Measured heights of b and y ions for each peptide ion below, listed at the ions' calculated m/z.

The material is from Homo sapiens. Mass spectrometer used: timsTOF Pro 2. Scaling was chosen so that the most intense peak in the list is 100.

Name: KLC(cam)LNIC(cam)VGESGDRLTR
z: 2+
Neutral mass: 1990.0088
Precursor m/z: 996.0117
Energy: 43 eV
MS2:
402.217   25 "b3"
545.352   55 "y4"
660.379   48 "y5"
742.428   100 "b6"
804.432   61 "y7"
$$$$

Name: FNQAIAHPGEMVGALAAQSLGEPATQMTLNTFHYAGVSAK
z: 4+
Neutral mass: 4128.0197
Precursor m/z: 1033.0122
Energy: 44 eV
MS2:
262.119   26 "b2"
305.182   50 "y3"
461.272   72 "y5"
532.309   78 "y6"
574.298   21 "b5"
648.314   35 "b12^2+"
676.824   40 "b13^2+"
712.343   51 "b14^2+"
768.885   89 "b15^2+"
804.404   22 "b16^2+"
832.431   31 "y8"
839.922   23 "b17^2+"
920.457   62 "y17^2+"
968.983   41 "y18^2+"
979.500   43 "y9"
1032.520   43 "b21^2+"
1033.504   25 "y19^2+"
1062.015   56 "y20^2+"
1118.557   46 "y21^2+"
1145.568   10 "b23^2+"
1162.073   72 "y22^2+"
1261.621   77 "y24^2+"
1295.620   13 "b12"
1295.640   10 "b26^2+"
1297.139   76 "y25^2+"
1408.722   13 "y13"
1417.711   26 "y28^2+"
1423.679   10 "b14"
1536.763   100 "b15"
1539.762   42 "y14"
$$$$

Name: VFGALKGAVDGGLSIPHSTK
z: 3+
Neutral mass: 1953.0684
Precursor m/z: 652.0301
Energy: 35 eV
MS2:
335.193   30 "y3"
375.203   76 "b4"
470.267   36 "y9^2+"
472.251   37 "y4"
488.287   10 "b5"
536.793   22 "b12^2+"
569.304   100 "y5"
769.420   34 "y7"
843.509   24 "b9"
928.007   91 "y19^2+"
1072.579   9 "b12"
1210.643   11 "y12"
$$$$

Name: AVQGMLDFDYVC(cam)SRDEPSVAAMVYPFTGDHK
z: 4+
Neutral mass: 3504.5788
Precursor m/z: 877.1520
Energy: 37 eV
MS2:
299.171   49 "b3"
356.193   36 "b4"
487.233   37 "b5"
557.268   95 "y5"
668.821   58 "y12^2+"
704.336   66 "y6"
801.389   63 "y7"
964.452   100 "y8"
977.440   32 "b9"
1063.521   56 "y9"
1265.598   34 "y11"
1322.594   67 "y23^2+"
1453.642   64 "y25^2+"
$$$$

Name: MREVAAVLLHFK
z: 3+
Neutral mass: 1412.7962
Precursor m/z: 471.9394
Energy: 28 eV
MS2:
216.124   39 "y3^2+"
288.149   30 "b2"
294.181   22 "y2"
329.208   21 "y5^2+"
417.191   7 "b3"
431.240   52 "y3"
516.260   20 "b4"
544.324   40 "y4"
587.297   98 "b5"
657.408   35 "y5"
658.334   100 "b6"
756.477   6 "y6"
757.403   55 "b7"
827.514   17 "y7"
870.487   20 "b8"
983.571   18 "b9"
$$$$

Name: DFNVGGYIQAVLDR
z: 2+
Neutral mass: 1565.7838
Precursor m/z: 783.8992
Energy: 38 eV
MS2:
263.103   41 "b2"
290.146   9 "y2"
377.146   80 "b3"
403.230   49 "y3"
476.214   27 "b4"
502.298   50 "y4"
533.235   16 "b5"
573.336   32 "y5"
590.257   18 "b6"
701.394   28 "y6"
753.320   14 "b7"
814.478   44 "y7"
977.541   31 "y8"
994.463   4 "b9"
1034.563   30 "y9"
1091.584   100 "y10"
1190.653   33 "y11"
1277.652   11 "b12"
1304.696   19 "y12"
$$$$

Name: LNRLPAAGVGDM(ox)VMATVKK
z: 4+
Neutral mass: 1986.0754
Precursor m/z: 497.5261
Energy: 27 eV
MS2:
273.684   58 "y5^2+"
339.204   48 "y6^2+"
384.235   61 "b3"
462.256   100 "y8^2+"
475.324   22 "y4"
497.319   52 "b4"
519.770   60 "y9^2+"
546.361   51 "y5"
548.280   47 "y10^2+"
626.325   73 "y12^2+"
665.409   49 "b6"
677.401   60 "y6"
776.470   47 "y7"
793.468   65 "b8"
$$$$